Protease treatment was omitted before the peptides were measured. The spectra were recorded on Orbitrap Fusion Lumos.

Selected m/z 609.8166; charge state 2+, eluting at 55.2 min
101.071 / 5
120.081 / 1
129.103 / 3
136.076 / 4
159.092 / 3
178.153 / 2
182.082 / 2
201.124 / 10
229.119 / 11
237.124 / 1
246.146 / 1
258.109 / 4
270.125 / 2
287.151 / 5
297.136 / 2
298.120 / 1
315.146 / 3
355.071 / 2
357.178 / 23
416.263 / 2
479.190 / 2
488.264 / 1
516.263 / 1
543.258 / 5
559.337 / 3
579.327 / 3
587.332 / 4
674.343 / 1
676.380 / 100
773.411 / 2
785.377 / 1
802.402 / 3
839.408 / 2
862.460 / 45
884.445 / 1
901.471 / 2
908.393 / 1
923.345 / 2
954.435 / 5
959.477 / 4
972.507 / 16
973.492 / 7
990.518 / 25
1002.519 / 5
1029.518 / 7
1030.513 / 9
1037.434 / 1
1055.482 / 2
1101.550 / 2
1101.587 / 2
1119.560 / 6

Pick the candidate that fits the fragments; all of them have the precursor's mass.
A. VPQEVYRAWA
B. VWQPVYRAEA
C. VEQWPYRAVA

C fits best. Matches among the b and y ions: 1 for A, 2 for B and 11 for C.

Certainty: 99%
What each peak is: 416.263 is y_4, 579.327 is y_5, 676.380 is y_6, 862.460 is y_7, 990.518 is y_8, 1119.560 is y_9, 229.119 is b_2, 357.178 is b_3, 543.258 is b_4, 959.477 is b_7, 1030.513 is b_8, 973.492 is y_8-NH3, 1101.550 is y_9-H2O, 201.124 is a_2, 1002.519 is a_8, 258.109 is internal EQ, 287.151 is internal QW-CO, 315.146 is internal QW, 488.264 is internal PYRA, 587.332 is internal PYRAV, 101.071 is imm Q, 136.076 is imm Y, 159.092 is imm W